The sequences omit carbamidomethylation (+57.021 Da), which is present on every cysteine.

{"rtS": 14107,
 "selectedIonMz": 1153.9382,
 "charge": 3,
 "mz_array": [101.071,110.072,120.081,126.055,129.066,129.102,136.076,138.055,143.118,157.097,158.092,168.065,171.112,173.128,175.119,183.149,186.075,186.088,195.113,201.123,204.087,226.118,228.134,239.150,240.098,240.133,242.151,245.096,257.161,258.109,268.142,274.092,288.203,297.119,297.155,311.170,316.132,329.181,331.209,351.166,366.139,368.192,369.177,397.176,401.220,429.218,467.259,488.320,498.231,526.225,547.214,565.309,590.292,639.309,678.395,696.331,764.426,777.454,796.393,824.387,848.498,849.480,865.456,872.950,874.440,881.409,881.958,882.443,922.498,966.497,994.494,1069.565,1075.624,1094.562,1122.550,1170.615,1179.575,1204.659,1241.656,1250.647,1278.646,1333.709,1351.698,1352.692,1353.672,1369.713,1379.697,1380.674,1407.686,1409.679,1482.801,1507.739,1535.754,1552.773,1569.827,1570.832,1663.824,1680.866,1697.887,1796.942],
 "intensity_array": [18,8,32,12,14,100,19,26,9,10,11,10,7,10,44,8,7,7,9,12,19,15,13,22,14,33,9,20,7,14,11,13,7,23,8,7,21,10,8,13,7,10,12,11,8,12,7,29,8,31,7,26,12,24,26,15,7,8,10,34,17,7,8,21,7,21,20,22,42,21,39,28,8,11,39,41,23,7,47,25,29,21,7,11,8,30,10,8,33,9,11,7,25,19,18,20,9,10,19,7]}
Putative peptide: [Gln->pyro-Glu]-QREELGQGLQGVEQKVQSLQATFGTFESILR (firm, 99%)
PTMs: cyclisation to pyroglutamate on the N-terminus | Calculated mass: 3458.7794 Da | Precursor error: +3.9 ppm | Protein match: Cytoskeleton-associated protein 4 (CKAP4, Q07065) | Measured neutral mass: 3458.793 Da | Order taken from the database: Q1-R2, G24-T25, F26-E27, S28-I29
Peaks accounted for: {"175.119": "y1 +R", "288.203": "y2 +L", "488.320": "y4 +SI", "764.426": "y6 +FE", "922.498": "y8 +GT", "1069.565": "y9 +F", "1170.615": "y10 +T", "1241.656": "y11 +A", "1369.713": "y12 +Q", "1482.801": "y13 +L", "1569.827": "y14 +S", "1697.887": "y15 +Q", "1796.942": "y16 +V", "268.142": "b2 +[Gln->pyro-Glu]-QR", "526.225": "b4 +EE", "639.309": "b5 +L", "696.331": "b6 +G", "824.387": "b7 +Q", "881.409": "b8 +G", "994.494": "b9 +L", "1122.550": "b10 +Q", "1179.575": "b11 +G", "590.292": "b11²⁺", "1278.646": "b12 +V", "1407.686": "b13 +E", "1535.754": "b14 +Q", "1663.824": "b15 +K", "881.958": "b16²⁺ +V", "158.092": "y1-NH3", "1351.698": "y12-H2O", "1352.692": "y12-NH3", "1680.866": "y15-NH3", "872.950": "b16-H2O²⁺", "498.231": "a4", "796.393": "a7", "966.497": "a9", "1094.562": "a10", "1250.647": "a12", "1379.697": "a13", "129.102": "internal GV-CO", "143.118": "internal LG-CO", "157.097": "internal GV", "171.112": "internal LG", "173.128": "internal SL-CO", "186.088": "internal GQ", "201.123": "internal SL", "228.134": "internal VQ", "240.098": "internal EQ-H2O", "242.151": "internal LQ", "257.161": "internal QK", "258.109": "internal EQ", "311.170": "internal QSL-H2O", "329.181": "internal QSL", "101.071": "immonium Q", "120.081": "immonium F", "1570.832": "y14 M+1"}

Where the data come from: The sample was sourced from Homo sapiens. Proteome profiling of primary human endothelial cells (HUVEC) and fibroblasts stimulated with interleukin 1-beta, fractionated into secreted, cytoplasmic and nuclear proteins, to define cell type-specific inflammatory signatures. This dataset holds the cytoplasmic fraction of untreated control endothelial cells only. Conditions of this sample: strain: HUVEC (primary human umbilical vein endothelial cells); material: endothelial cells; extract: cytoplasmic protein fraction; treatment: untreated control; method: Q Exactive, data-dependent acquisition, label-free. Protease: trypsin. Acquired with HCD fragmentation.